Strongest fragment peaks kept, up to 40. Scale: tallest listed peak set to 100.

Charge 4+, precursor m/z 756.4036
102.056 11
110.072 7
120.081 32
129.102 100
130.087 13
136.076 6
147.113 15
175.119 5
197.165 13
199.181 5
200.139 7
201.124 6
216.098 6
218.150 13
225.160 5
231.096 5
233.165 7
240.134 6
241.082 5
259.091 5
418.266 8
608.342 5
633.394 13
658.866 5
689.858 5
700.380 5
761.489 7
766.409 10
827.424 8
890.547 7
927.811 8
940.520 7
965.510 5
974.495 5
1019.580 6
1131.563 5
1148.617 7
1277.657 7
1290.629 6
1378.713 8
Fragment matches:
147.11 → y1 +K
218.15 → y2 +A
418.27 → y4 +SL
633.39 → y6 +SK
761.49 → y7 +K
1019.58 → y9 +EE
1148.62 → y10 +E
1277.66 → y11 +E
1378.71 → y12 +T
689.86 → y12^2
927.81 → y24^3
965.51 → y25^3 +L
608.34 → b10^2
658.87 → b11^2 +T
766.41 → b13^2 +TN
1131.56 → b19^2
129.10 → y1-18
130.09 → y1-17
200.14 → y2-18
201.12 → y2-17
225.16 → b2-17
700.38 → b12-18^2
216.10 → internal TN
231.10 → internal TE
241.08 → internal EE-18
259.09 → internal EE
102.06 → Imm-E
120.08 → Imm-F
Hits:
#1 KLLEDRIAEFTTNLTEEEEKSKSLAK, 0.99
Mods: none
Calculated mass: 3021.5870 Da
Precursor mass error: -0.6 ppm
Bond coverage: 14 of 25
Protein's organism: Homo sapiens
Order not shown by the fragments: L3-F10, T12-N13, S21-K22, S23-L24

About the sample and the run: The sample originates from Homo sapiens. Sample details: material: peripheral blood mononuclear cells; treatment: inflammatory stimulation; extract: cytoplasmic protein fraction; method: Q Exactive, shotgun LC-MS/MS. The protease here was trypsin. The fragments were produced by HCD.